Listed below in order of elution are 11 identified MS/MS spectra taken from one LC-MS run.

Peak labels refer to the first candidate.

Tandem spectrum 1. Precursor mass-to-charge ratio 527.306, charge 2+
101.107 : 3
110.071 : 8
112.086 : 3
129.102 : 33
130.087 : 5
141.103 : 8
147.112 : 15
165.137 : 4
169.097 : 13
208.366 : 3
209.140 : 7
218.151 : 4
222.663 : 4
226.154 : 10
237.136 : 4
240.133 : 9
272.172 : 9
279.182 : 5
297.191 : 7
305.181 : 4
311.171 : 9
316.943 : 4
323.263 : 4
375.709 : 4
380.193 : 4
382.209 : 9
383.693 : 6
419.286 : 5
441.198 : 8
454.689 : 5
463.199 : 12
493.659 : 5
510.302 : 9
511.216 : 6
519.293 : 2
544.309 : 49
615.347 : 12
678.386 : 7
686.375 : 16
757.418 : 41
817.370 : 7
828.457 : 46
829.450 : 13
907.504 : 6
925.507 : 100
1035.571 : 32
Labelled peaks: 147.112 y1 +K | 218.151 y2 +A | 305.181 y3 +S | 544.309 y6 +PAA | 615.347 y7 +A | 686.375 y8 +A | 757.418 y9 +A | 828.457 y10 +A | 925.507 y11 +P | 226.154 b2 +KP | 297.191 b3 +A | 510.302 b6 +AAA | 678.386 b8 +PA | 907.504 b11 +ASA | 129.102 y1-H2O | 130.087 y1-NH3 | 279.182 b3-H2O | 101.107 a1 | 141.103 internal-PA-CO | 169.097 internal-PA | 240.133 internal-PAA | 311.171 internal-PAAA | 382.209 internal-PAAAA
Peptide candidates: {"KPAAAAPAASAK": 0.99}
Matched intensity: 73%; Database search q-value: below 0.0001; Protein match: Uncharacterized protein (g.14611, A0A1B6H237); Observed mass: 1052.597 Da

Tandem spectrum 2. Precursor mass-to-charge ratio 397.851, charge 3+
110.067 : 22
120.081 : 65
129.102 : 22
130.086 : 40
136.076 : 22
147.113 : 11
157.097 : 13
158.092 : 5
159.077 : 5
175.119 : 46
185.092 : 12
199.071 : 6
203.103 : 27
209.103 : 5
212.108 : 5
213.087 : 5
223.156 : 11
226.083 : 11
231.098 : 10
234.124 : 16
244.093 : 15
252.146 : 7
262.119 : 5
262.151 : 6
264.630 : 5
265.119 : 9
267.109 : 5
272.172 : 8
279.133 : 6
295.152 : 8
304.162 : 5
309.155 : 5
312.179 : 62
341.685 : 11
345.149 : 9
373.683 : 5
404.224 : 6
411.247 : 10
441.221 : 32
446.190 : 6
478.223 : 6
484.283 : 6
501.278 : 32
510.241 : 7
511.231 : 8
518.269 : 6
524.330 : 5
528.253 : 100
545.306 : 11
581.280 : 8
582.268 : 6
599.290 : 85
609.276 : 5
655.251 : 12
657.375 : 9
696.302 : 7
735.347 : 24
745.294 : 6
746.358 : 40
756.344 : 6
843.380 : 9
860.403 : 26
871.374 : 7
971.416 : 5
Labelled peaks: 175.119 y1 +R | 312.179 y2 +H | 441.221 y3 +E | 528.253 y4 +S | 264.630 y4++ | 599.290 y5 +A | 746.358 y6 +F | 373.683 y6++ | 860.403 y7 +N | 203.103 b2 +TT | 446.190 b4 +EN | 158.092 y1-NH3 | 295.152 y2-NH3 | 212.108 y3-H2O++ | 510.241 y4-H2O | 511.231 y4-NH3 | 581.280 y5-H2O | 582.268 y5-NH3 | 843.380 y7-NH3 | 185.092 b2-H2O | 159.077 internal-AS | 213.087 internal-TE-H2O | 226.083 internal-EN-H2O | 231.098 internal-TE | 234.124 internal-NF-CO | 244.093 internal-EN | 262.119 internal-NF | 267.109 internal-EH | 120.081 immonium F
Peptide candidates: {"TTENFASEHR": 0.99}
Matched intensity: 63%; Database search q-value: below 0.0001; Protein match: Aminopeptidase (g.39303, A0A1B6FHQ9); Observed mass: 1190.531 Da

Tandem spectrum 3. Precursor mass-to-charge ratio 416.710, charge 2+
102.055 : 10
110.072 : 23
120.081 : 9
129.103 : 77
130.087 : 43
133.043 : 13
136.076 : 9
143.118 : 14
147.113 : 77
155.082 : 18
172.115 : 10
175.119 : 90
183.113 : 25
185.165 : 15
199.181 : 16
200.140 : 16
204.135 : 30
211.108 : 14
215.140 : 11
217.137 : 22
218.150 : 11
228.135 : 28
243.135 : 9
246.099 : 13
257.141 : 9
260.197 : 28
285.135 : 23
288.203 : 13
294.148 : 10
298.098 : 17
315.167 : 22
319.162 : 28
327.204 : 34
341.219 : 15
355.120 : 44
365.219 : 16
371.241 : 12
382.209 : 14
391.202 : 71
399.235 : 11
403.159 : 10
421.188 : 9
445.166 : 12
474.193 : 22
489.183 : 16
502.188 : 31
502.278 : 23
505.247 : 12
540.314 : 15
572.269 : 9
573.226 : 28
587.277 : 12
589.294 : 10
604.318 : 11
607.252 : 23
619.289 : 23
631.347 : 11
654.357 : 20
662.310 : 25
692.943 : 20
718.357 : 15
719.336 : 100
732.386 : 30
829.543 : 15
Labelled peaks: 147.113 y1 +K | 218.150 y2 +A | 365.219 y3 +F | 502.278 y4 +H | 662.310 y5 +C(+57.02) | 719.336 y6 +G | 129.103 y1-H2O | 130.087 y1-NH3 | 200.140 y2-H2O | 143.118 a2 | 355.120 internal-GC(+57.02)H | 445.166 internal-C(+57.02)HF | 502.188 internal-GC(+57.02)HF | 110.072 immonium H | 120.081 immonium F | 133.043 immonium C(cam)
Peptide candidates: {"LGC(+57.02)HFAK": 0.99}
Matched intensity: 36%; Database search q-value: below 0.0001; Protein match: Fructose-bisphosphate aldolase (g.28722, A0A1B6FL84); Observed mass: 831.405 Da
Likely co-fragmented peptide: LNVNPM(+15.99)K [z=2] - 228.135 b2 | 294.148 y2 | 327.204 b3 | 391.202 y3 | 505.247 y4 | 604.318 y5 | 718.357 y6

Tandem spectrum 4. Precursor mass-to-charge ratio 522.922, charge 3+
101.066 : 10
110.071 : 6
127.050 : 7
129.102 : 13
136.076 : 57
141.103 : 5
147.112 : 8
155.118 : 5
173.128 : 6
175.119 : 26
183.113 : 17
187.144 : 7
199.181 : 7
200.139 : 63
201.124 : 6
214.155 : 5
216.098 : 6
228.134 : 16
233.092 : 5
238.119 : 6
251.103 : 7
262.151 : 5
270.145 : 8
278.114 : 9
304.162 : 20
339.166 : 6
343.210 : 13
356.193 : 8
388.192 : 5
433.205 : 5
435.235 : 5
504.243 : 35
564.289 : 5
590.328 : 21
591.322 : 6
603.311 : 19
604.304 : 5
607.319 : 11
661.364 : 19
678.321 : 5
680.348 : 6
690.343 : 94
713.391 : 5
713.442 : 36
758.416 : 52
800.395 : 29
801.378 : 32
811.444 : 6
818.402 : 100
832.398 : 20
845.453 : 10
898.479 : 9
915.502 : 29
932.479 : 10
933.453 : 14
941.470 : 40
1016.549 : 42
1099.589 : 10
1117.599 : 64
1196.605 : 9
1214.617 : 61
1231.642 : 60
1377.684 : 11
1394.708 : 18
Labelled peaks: 175.119 y1 +R | 343.210 y3 +PA | 713.442 y6 +TLR | 915.502 y8 +SD | 1016.549 y9 +T | 1117.599 y10 +T | 1231.642 y11 +N | 1394.708 y12 +Y | 811.444 y7-NH3 | 898.479 y8-NH3 | 1099.589 y10-H2O | 1214.617 y11-NH3 | 607.319 y11-H2O++ | 1377.684 y12-NH3 | 136.076 immonium Y
Peptide candidates: {"GDYNTTSDTLRPAR": 0.99}
Matched intensity: 36%; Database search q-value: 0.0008; Observed mass: 1565.744 Da
Likely co-fragmented peptide: NLQSVAEER [z=2] - 228.134 b2 | 304.162 y2 | 356.193 b3 | 433.205 y3 | 504.243 y4 | 603.311 y5 | 690.343 y6 | 818.402 y7

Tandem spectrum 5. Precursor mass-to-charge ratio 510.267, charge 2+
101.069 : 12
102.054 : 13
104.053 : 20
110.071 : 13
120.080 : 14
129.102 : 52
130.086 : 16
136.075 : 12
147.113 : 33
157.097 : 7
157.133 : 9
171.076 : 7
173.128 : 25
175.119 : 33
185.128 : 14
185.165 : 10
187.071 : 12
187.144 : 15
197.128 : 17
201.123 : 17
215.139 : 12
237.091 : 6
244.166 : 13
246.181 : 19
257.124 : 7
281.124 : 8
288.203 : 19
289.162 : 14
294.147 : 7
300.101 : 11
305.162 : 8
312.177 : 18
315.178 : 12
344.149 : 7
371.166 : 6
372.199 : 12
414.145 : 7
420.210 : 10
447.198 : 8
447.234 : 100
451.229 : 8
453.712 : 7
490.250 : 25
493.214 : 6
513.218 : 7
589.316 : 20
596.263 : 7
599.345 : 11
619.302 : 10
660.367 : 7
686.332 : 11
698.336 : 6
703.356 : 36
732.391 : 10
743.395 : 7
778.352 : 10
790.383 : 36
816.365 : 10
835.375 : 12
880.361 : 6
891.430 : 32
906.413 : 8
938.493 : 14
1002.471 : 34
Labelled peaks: 175.119 y1 +R | 289.162 y2 +N | 703.356 y5 +WLD | 790.383 y6 +S | 891.430 y7 +T | 686.332 y5-NH3
Peptide candidates: {"KTSWLDNR": 0.98}
Matched intensity: 16%; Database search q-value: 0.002; Observed mass: 1018.519 Da

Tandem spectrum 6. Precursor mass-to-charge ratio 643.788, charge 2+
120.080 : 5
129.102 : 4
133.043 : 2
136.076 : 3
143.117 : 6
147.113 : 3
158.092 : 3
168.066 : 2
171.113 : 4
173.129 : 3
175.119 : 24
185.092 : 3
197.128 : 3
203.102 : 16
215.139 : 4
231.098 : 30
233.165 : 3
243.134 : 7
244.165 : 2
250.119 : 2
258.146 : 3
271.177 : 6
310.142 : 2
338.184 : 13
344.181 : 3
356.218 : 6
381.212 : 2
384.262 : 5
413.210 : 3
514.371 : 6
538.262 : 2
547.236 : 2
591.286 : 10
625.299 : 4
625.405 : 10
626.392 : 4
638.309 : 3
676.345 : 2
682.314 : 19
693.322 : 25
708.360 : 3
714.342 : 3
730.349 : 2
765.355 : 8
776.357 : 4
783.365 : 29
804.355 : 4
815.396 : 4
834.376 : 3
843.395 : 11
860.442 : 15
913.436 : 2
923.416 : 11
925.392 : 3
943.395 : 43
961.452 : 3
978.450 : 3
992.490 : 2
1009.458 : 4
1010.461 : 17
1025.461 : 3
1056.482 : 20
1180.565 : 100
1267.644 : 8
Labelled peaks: 175.119 y1 +R | 538.262 y4 +TFD | 625.299 y5 +S | 682.314 y6 +G | 783.365 y7 +T | 943.395 y8 +C(+57.02) | 1056.482 y9 +I | 231.098 b2 +TE | 344.181 b3 +I | 158.092 y1-NH3 | 765.355 y7-H2O | 925.392 y8-H2O | 203.102 a2 | 120.080 immonium F | 133.043 immonium C(cam)
Peptide candidates: {"TEIC(+57.02)TGSTFDR": 0.99}
Matched intensity: 37%; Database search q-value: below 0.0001; Observed mass: 1285.561 Da

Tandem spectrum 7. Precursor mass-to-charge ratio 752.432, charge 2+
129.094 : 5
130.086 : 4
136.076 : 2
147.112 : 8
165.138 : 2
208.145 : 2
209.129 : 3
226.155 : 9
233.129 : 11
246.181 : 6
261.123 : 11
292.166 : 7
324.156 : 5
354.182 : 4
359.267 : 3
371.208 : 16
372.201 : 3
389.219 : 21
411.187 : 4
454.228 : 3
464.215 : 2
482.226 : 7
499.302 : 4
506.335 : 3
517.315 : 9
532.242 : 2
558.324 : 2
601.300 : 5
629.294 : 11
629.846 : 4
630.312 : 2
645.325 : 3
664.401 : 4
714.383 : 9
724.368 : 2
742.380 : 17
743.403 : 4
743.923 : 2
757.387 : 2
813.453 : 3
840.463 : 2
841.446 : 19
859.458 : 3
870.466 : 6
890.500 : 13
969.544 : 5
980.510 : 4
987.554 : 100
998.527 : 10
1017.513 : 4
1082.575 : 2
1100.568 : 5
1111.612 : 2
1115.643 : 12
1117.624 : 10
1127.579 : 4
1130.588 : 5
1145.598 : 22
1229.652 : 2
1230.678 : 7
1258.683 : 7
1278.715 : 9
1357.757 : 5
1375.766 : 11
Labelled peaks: 147.112 y1 +K | 246.181 y2 +V | 359.267 y3 +L | 506.335 y4 +F | 664.401 y6 +SA | 890.500 y8 +PE | 987.554 y9 +P | 1115.643 y10 +K | 558.324 y10++ | 1278.715 y11 +Y | 1375.766 y12 +P | 226.155 b2 +KP | 389.219 b3 +Y | 517.315 b4 +K | 840.463 b7 +PPE | 998.527 b9 +SA | 1145.598 b10 +F | 1258.683 b11 +L | 629.846 b11++ | 1357.757 b12 +V | 130.086 y1-NH3 | 969.544 y9-H2O | 208.145 b2-H2O | 209.129 b2-NH3 | 371.208 b3-H2O | 499.302 b4-H2O | 980.510 b9-H2O | 1127.579 b10-H2O | 743.923 parent-NH3++ | 233.129 internal-PY-CO | 261.123 internal-PY | 292.166 internal-YK | 324.156 internal-PPE | 411.187 internal-PPES | 482.226 internal-PPESA | 532.242 internal-PESAF | 629.294 internal-PPESAF | 645.325 internal-PESAFL | 136.076 immonium Y
Peptide candidates: {"KPYKPPESAFLVK": 0.99}
Matched intensity: 74%; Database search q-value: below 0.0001; Observed mass: 1502.849 Da

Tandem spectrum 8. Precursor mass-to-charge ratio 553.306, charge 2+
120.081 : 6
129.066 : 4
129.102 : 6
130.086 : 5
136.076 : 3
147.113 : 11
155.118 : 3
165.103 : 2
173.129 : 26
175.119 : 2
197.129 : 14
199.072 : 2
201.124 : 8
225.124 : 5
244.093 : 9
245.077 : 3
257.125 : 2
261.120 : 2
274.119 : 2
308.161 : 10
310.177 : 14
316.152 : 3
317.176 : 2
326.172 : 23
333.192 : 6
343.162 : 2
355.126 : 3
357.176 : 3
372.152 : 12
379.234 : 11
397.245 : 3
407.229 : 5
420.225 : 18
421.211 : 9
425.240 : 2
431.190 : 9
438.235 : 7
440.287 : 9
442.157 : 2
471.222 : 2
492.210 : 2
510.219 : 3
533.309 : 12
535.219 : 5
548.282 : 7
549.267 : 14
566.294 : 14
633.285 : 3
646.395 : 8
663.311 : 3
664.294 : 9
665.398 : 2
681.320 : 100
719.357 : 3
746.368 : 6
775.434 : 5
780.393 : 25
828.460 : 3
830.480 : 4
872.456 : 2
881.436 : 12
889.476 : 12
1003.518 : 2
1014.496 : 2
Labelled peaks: 147.113 y1 +K | 440.287 y4 +PPV | 830.480 y7 +NLY | 129.102 y1-H2O | 130.086 y1-NH3 | 407.229 y7-NH3++ | 120.081 immonium F | 136.076 immonium Y
Peptide candidates: {"FQNLYPPVK": 0.90}
Matched intensity: 9%; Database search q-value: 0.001; Protein match: Malonyl-CoA:ACP transacylase (MAT) domain-containing protein (g.38079, A0A1B6FMW8); Observed mass: 1104.597 Da
Likely co-fragmented peptide: TNNEIISWK [z=2] - 333.192 y2 | 420.225 y3 | 533.309 y4 | 646.395 y5 | 775.434 y6 | 889.476 y7 | 1003.518 y8

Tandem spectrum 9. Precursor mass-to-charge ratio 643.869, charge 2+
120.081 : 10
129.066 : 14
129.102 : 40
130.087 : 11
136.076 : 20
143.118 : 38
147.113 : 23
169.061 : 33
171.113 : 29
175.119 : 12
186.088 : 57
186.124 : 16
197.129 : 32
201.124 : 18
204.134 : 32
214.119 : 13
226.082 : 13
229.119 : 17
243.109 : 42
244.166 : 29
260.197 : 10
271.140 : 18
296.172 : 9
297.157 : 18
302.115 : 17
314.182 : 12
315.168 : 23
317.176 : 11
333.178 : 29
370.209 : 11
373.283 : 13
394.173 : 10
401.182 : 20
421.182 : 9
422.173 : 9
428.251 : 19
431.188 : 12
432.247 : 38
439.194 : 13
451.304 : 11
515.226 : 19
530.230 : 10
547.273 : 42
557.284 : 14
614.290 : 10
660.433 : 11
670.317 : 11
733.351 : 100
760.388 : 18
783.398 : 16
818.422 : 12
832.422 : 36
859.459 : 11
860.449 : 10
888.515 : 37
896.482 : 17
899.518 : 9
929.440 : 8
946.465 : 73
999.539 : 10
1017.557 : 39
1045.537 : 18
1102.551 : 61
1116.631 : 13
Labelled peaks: 147.113 y1 +K | 260.197 y2 +L | 373.283 y3 +I | 660.433 y6 +SSI | 888.515 y8 +NN | 1017.557 y9 +E | 1116.631 y10 +V | 171.113 b2 +GI | 129.102 y1-H2O | 130.087 y1-NH3 | 999.539 y9-H2O | 143.118 a2
Peptide candidates: {"GIVENNSSIILK": 0.99}
Matched intensity: 19%; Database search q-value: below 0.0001; Protein match: Calponin-homology (CH) domain-containing protein (g.31663, A0A1B6FQG1); Observed mass: 1285.723 Da

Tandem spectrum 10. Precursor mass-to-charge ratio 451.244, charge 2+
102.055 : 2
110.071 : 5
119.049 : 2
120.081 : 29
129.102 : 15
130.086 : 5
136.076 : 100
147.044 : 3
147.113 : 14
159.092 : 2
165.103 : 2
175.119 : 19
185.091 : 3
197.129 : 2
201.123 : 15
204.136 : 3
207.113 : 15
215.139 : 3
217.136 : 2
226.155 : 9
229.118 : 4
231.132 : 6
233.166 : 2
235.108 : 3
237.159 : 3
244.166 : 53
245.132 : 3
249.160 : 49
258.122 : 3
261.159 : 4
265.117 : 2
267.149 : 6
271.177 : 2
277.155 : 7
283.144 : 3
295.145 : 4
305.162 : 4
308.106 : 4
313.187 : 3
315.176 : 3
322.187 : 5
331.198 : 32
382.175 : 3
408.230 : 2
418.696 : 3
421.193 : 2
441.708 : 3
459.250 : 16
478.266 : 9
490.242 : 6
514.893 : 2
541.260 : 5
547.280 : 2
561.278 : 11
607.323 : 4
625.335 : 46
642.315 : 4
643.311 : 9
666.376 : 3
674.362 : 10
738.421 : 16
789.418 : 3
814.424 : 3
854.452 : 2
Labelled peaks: 147.113 y1 +K | 244.166 y2 +P | 331.198 y3 +S | 478.266 y4 +F | 625.335 y5 +F | 738.421 y6 +L | 277.155 b2 +YL | 129.102 y1-H2O | 130.086 y1-NH3 | 226.155 y2-H2O | 313.187 y3-H2O | 607.323 y5-H2O | 249.160 a2 | 185.091 internal-SP | 207.113 internal-FS-CO | 233.166 internal-LF-CO | 235.108 internal-FS | 261.159 internal-LF | 267.149 internal-FF-CO | 295.145 internal-FF | 382.175 internal-FFS | 408.230 internal-LFF | 120.081 immonium F | 136.076 immonium Y
Peptide candidates: {"YLFFSPK": 0.99}
Matched intensity: 70%; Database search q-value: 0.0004; Protein match: Uncharacterized protein (g.16785, A0A1B6F9D1); Observed mass: 900.473 Da

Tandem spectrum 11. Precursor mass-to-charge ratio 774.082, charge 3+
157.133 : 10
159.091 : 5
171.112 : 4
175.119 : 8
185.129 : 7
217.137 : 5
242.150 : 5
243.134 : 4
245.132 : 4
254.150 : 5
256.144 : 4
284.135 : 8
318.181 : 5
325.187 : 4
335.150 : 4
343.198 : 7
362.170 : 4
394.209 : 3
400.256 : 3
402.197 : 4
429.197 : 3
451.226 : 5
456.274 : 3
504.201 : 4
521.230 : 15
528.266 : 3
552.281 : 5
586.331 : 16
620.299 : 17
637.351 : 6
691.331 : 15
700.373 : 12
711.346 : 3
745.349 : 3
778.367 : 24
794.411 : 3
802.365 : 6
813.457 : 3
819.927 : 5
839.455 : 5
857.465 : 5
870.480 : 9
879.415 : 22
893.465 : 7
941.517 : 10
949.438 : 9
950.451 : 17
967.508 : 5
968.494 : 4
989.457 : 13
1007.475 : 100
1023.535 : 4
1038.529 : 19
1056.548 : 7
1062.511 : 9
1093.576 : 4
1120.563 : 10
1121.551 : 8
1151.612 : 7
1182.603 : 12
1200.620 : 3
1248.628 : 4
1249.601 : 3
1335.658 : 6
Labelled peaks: 175.119 y1 +R | 586.331 y5 | 700.373 y6 +N | 813.457 y7 +I | 870.480 y8 +G | 941.517 y9 +A | 1056.548 y10 +D | 245.132 b2 +ML | 1038.529 b9 | 1151.612 b10 +I | 217.137 a2
Peptide candidates: {"MLLELTHEAIIDAGINPQSVR": 0.99}
Matched intensity: 18%; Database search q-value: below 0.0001; Observed mass: 2319.224 Da

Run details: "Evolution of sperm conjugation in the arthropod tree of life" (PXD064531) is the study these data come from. Sample details: organism: Cuerna striata; material: spermatostyles (pooled from several males); extract: SDS-PAGE gel slice, in-gel tryptic digest; fraction: gel slice 2. Proteolysis: trypsin. The peptides were measured on Orbitrap Fusion Lumos.